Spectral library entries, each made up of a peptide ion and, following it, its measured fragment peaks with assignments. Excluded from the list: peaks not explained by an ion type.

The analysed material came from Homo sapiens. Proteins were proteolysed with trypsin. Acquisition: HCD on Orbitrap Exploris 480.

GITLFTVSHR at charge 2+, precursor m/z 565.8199
• 120.081 [400] = Imm-F
• 143.118 [567] = a2
• 158.093 [35] = y1-NH3
• 171.113 [261] = b2
• 173.129 [29] = int(TV-CO)
• 175.119 [264] = y1
• 187.144 [304] = int(IT-CO)
• 197.129 [28] = int(IT-H2O)
• 201.124 [52] = int(TV)
• 215.140 [148] = int(IT)
• 254.150 [307] = b3-H2O
• 272.162 [358] = b3
• 295.152 [36] = y2-NH3
• 312.180 [60] = y2
• 364.694 [28] = y6-H2O++
• 367.235 [82] = b4-H2O
• 373.702 [87] = y6++
• 382.185 [41] = y3-NH3
• 385.242 [29] = b4
• 399.210 [168] = y3
• 480.764 [32] = y8++
• 481.257 [34] = y4-NH3
• 498.279 [172] = y4
• 582.306 [29] = y5-NH3
• 599.326 [518] = y5
• 728.389 [70] = y6-H2O
• 729.373 [65] = y6-NH3
• 746.394 [999] = y6
• 859.481 [283] = y7
• 960.525 [341] = y8
Estimated confidence: firm